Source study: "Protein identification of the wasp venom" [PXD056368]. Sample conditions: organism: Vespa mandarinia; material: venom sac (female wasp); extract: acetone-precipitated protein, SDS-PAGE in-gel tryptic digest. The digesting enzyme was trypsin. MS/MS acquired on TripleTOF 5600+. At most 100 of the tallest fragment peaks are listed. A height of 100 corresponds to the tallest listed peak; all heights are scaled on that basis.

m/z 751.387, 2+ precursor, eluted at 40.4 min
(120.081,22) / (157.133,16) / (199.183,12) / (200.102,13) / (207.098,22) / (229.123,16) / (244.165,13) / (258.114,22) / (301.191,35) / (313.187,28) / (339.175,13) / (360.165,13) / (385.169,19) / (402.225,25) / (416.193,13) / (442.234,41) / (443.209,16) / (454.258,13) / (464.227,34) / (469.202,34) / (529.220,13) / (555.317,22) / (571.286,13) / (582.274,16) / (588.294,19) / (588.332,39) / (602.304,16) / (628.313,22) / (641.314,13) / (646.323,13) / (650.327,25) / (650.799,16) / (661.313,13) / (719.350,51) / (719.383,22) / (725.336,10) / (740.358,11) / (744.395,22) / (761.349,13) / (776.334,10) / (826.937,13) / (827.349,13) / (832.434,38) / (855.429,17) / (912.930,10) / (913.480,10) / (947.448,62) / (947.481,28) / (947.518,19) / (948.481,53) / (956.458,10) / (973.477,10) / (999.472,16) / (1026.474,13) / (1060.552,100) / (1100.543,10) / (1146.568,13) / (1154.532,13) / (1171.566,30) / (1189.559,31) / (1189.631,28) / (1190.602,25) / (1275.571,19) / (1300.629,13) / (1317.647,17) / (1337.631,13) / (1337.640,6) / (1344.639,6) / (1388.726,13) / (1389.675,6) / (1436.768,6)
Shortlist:
* LAQEIDIMWTGPK - high, 99%
Modified residues: none
Intensity explained: 33%
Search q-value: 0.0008
Precursor neutral mass: 1500.759 Da
Fragment matches:
  1060.552 y9
  719.350 y6
  442.234 b4
  832.434 y7
  301.191 y3
  1171.566 y10-H2O
  313.187 b3
  947.481 y8
  650.327 y11-H2O^2
  555.317 b5
  1317.647 y11
  157.133 a2
  1300.629 y11-NH3
  244.165 y2
  571.286 y5-NH3
  1100.543 b9
  1337.640 b12-H2O